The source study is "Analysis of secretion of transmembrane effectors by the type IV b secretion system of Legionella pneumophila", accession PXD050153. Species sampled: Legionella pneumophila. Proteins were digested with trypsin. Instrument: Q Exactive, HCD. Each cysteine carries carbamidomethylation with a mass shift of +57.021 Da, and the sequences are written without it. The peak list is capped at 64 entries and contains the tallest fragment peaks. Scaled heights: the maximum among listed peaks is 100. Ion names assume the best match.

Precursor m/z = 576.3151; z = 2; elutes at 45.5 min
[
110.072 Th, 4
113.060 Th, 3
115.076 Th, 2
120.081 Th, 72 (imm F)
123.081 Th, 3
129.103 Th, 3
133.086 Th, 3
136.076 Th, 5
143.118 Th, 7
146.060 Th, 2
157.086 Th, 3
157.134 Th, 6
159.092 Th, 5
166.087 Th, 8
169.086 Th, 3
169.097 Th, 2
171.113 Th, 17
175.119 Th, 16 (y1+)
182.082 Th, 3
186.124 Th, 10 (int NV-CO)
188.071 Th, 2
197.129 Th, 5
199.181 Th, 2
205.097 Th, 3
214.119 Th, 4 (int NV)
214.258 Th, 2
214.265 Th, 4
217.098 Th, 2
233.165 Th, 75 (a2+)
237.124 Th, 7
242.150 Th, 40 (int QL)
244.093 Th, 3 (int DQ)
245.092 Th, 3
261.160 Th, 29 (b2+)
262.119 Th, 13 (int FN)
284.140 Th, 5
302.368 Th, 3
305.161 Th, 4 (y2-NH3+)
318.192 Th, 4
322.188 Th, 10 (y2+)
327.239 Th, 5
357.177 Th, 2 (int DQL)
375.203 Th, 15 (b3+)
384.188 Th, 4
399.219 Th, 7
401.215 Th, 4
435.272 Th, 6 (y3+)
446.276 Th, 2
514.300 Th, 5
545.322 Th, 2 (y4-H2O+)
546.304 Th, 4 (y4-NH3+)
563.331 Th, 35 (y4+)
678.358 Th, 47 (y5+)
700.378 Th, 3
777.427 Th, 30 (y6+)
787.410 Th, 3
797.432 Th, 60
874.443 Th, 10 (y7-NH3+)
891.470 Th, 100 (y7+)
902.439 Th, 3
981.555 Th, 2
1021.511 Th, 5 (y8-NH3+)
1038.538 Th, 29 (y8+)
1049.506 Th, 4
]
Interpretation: IFNVDQLFR (0.99)
PTMs: none
Chemical formula: C54H82N14O14
Error: +1.9 ppm
Bond coverage: 8 of 8
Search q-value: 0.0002
Source protein: LPS-assembly protein LptD (lptD, Q5ZYR4)
Residues: 580-588
Organism: Legionella pneumophila
Termini: one end was not made by the enzyme
Order not fixed by the main ion series: none